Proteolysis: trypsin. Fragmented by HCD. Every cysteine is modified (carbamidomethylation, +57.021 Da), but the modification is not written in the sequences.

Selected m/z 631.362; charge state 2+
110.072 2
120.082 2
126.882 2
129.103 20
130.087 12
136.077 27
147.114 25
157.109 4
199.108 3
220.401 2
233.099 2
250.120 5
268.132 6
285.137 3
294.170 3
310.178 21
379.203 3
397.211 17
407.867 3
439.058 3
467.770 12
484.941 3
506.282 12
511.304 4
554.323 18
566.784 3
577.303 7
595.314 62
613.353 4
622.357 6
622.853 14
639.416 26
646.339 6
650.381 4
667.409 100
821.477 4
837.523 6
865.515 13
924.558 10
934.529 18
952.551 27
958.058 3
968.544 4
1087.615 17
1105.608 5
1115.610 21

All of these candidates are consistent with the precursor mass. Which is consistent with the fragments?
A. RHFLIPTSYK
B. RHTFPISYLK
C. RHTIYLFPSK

A, which is RHFLIPTSYK. A count of matched b and y ions gives 13 for A, 5 for B and 5 for C.

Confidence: 99%
Marked peaks:
667.409 b5
595.314 y5
136.077 immonium Y
952.551 b8
639.416 a5
147.114 y1
310.178 y2
1115.610 b9
129.103 y1-H2O
554.323 b4
934.529 b8-H2O
397.211 y3
1087.615 y9-H2O
622.853 precursor-NH3^2+
865.515 b7
467.770 b8-H2O^2+
130.087 y1-NH3
577.303 y5-H2O
622.357 precursor-H2O^2+
1105.608 y9
511.304 HFLI internal
650.381 b5-NH3
968.544 y8
821.477 y7
379.203 y3-H2O
285.137 HF internal
294.170 b2
199.108 PT internal
120.082 immonium F
110.072 immonium H